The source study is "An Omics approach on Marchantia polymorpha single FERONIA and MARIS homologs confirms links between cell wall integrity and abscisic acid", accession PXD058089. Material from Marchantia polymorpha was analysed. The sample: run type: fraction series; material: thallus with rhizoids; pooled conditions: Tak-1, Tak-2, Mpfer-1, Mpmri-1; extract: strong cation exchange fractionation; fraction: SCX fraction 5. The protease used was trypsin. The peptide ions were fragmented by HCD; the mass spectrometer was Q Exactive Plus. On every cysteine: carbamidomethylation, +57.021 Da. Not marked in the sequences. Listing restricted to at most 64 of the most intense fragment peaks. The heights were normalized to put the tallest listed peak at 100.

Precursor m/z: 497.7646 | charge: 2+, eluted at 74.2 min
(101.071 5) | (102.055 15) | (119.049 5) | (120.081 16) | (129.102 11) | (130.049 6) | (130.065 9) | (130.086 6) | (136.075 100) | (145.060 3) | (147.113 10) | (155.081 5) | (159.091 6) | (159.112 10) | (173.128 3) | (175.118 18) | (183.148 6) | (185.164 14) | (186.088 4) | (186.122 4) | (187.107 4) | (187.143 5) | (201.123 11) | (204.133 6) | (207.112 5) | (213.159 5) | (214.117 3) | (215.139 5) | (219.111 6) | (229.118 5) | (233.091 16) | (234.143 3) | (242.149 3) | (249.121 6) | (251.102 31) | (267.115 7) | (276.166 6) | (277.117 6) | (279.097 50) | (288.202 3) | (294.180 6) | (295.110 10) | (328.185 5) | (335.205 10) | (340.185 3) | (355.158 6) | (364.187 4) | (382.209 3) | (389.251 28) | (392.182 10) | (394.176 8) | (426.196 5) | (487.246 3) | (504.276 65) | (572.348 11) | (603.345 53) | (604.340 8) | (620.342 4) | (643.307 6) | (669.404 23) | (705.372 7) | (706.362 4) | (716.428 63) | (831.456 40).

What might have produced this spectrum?
1. YDLVDLTR (99%)

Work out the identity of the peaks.
136.075: Imm-Y; 504.276: y4; 716.428: y6; 603.345: y5; 279.097: b2; 831.456: y7; 251.102: a2; 389.251: y3; 175.118: y1; 185.164: internal LV-28; 201.123: internal DL-28; 392.182: b3; 276.166: y2; 229.118: internal DL; 213.159: internal LV; 215.139: internal LT; 328.185: internal DLV; 187.143: internal LT-28; 364.187: a3; 487.246: y4-17

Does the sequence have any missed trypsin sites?
No missed sites.

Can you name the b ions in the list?
b2 and b3.